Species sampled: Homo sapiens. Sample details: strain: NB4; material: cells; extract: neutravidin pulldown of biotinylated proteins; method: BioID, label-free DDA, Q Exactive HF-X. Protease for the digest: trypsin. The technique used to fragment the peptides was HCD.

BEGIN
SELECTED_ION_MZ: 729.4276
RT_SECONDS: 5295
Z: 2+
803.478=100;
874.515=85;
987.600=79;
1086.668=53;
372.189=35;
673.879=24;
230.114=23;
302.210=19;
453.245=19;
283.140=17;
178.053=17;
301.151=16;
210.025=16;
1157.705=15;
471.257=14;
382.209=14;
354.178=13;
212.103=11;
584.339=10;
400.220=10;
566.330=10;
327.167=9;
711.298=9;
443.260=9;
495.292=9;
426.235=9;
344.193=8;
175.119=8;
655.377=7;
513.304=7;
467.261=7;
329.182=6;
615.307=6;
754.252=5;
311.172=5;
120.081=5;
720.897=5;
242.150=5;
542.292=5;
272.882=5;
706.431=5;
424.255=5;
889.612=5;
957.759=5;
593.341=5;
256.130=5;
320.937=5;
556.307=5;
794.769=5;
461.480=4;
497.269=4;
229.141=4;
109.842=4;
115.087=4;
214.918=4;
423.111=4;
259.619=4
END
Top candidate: AASAAVLAPLGFTLR [99%]
Modifications: none
Elemental formula: C67H112N18O18
Theoretical neutral mass: 1456.8402 Da
Precursor mass error: +0.3 ppm
Intensity explained: 70%
Cleavages seen: 9 of 14
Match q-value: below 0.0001
Protein match: Dehydrodolichyl diphosphate synthase complex subunit NUS1 (NUS1, Q96E22)
Residues: 43-57
Organism: Homo sapiens
Precursor neutral mass: 1456.841 Da
Residues the ladder does not order: A1-S3, G11-L14
Identified fragments: 115.09 (a_2) | 120.08 (Imm-F) | 175.12 (y_1) | 212.10 (b_3-H2O) | 230.11 (b_3) | 242.15 (internal AAV) | 283.14 (b_4-H2O) | 301.15 (b_4) | 329.18 (internal SAAV) | 344.19 (a_5) | 354.18 (b_5-H2O) | 372.19 (b_5) | 443.26 (a_6) | 453.25 (b_6-H2O) | 471.26 (b_6) | 566.33 (b_7-H2O) | 584.34 (b_7) | 593.34 (y_5) | 655.38 (b_8) | 706.43 (y_6) | 803.48 (y_7) | 874.52 (y_8) | 987.60 (y_9) | 1086.67 (y_10) | 1157.71 (y_11)